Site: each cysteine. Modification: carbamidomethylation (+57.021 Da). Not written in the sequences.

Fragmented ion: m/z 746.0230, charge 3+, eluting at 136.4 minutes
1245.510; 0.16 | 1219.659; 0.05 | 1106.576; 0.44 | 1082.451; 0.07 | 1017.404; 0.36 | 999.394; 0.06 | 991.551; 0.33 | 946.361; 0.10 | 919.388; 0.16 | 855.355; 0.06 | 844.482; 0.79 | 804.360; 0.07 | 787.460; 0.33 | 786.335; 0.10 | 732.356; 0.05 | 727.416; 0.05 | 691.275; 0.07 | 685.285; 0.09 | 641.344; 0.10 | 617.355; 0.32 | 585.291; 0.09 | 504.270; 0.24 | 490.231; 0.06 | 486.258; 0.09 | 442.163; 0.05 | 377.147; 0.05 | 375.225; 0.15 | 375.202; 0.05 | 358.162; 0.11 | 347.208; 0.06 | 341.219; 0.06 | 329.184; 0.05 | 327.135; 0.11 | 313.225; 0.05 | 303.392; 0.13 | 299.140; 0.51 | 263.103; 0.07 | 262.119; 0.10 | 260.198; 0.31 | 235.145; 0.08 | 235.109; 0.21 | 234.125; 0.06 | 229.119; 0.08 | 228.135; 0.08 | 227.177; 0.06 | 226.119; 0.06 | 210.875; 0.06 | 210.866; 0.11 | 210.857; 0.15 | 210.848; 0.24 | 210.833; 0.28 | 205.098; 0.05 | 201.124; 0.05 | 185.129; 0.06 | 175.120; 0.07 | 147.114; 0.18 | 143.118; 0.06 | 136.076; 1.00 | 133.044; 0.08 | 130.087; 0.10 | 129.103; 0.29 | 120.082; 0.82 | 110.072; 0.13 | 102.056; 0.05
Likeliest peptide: YYDKDTCALDFGGLIEDLK
Confidence in the match: 99%
Calculated mass: 2235.0406 Da | Precursor error: +3.0 ppm | Share of listed intensity explained: 77% | Bond coverage: 15 of 18 | Neutral mass: 2235.047 Da
Labelled peaks:
136.076  Y immonium
120.082  F immonium
844.482  y8
299.140  a2
1106.576  y10
1017.404  b8
787.460  y7
991.551  y9
617.355  y5
260.198  y2
129.103  y1-18
504.270  y4
235.109  DF-28 internal
147.114  y1
1245.510  b10
375.225  y3
358.162  IED internal
327.135  b2
946.361  b7
786.335  b6
130.087  y1-17
262.119  FGG internal
685.285  b5
486.258  y4-18
229.119  LD internal
228.135  GGL internal
133.044  C(cam) immonium
263.103  DF internal
185.129  AL internal
341.219  GGLI internal
227.177  LI internal
999.394  b8-18
377.147  DFGG internal
1219.659  y11
442.163  b3
375.202  FGGL internal
205.098  FG internal
201.124  LD-28 internal
102.056  E immonium

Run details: Species sampled: Drosophila melanogaster. The protease used was trypsin. Ions fragmented via HCD.